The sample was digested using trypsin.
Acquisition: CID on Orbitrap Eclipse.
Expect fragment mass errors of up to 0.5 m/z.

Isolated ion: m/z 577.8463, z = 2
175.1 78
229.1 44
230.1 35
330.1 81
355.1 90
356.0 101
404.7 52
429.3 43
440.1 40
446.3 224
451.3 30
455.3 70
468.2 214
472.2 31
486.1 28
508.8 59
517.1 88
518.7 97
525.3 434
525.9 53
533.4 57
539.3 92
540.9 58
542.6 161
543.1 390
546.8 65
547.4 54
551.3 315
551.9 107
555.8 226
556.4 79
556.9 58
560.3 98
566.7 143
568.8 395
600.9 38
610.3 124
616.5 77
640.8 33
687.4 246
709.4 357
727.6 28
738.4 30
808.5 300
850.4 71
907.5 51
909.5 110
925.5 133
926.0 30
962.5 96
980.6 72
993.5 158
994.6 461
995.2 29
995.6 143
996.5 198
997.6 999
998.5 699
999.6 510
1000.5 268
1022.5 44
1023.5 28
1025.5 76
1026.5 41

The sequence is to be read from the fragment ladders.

Since the precursor at m/z 577.8463 has charge 2+, its neutral mass is 1153.678 Da.

Stepping through the y ions from the C-terminus, beginning from water plus a proton (19.018):
y1 175.1: +156.1 = R
y 446.3: +271.2 = a gap that fits D + R (order open)
y 616.5: +170.2 = a gap that fits A + V, or G + L/I (order open)
y 687.4: +70.9 = A
Step from the final y ion to the whole peptide (MH+): 467.3 = Y with the terminal +304.21

b fragments, read from the N-terminus, starting with one proton (1.007):
b1 468.2: +467.2 = Y with the terminal +304.21
b2 539.3: +71.1 = A
b3 610.3: +71.0 = A
b4 709.4: +99.1 = V
b5 808.5: +99.1 = V
b6 909.5: +101.0 = T
b7 980.6: +71.1 = A
Remainder from the last b ion to MH+ minus water: 156.1 = R

Result: [TMTpro]-YAAVVTAR, 1153.678 Da (calculated).

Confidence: 99%
What each peak is:
y1	175.1
y2-17	229.1
y3-17	330.1
y4-17	429.3
y4	446.3
b1	468.2
b2	539.3
precursor-18(2+)	568.8
b3	610.3
y6	616.5
y7	687.4
b4	709.4
b5	808.5
b6	909.5
b7-18	962.5
b7	980.6